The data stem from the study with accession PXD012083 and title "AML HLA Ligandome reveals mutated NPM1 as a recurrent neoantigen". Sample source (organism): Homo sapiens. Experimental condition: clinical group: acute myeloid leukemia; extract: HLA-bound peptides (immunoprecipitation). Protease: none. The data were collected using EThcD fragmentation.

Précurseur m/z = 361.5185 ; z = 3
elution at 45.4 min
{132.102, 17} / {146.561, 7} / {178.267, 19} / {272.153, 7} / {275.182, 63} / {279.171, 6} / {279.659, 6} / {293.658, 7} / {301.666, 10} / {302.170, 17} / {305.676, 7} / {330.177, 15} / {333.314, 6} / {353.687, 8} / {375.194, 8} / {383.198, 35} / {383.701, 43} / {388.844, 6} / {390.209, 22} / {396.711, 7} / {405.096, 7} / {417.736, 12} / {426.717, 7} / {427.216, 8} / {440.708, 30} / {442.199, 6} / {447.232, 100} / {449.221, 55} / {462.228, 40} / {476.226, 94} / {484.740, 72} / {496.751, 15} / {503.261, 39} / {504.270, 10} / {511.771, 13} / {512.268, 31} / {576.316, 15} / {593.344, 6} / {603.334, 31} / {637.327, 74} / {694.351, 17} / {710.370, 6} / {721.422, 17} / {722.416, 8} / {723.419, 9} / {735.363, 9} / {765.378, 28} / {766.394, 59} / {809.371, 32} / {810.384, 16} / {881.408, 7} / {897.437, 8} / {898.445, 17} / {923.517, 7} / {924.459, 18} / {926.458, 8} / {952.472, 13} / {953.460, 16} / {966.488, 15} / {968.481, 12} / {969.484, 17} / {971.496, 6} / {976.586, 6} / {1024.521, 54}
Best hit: TRDGRYMAL
Est. probability: 99%
Lower-ranked matches: none close
Modifications: none
Elemental formula: C45H75N15O14S
Bond coverage: 7 of 8
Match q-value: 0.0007
Protein match: WD repeat-containing protein WRAP73 (WRAP73, Q9P2S5)
Observed mass: 1081.534 Da
Stretches of unproven order: T1-R2
Fragment assignments:
132.102  y1
710.370  y6
637.327  z5
694.351  z6
809.371  z7
293.658  b5++
440.708  b7++
476.226  b8++
275.182  c2
390.209  c3
447.232  c4
603.334  c5
302.170  c5++
766.394  c6
383.701  c6++
897.437  c7
449.221  c7++
968.481  c8
484.740  c8++
810.384  z7+H
966.488  z8+H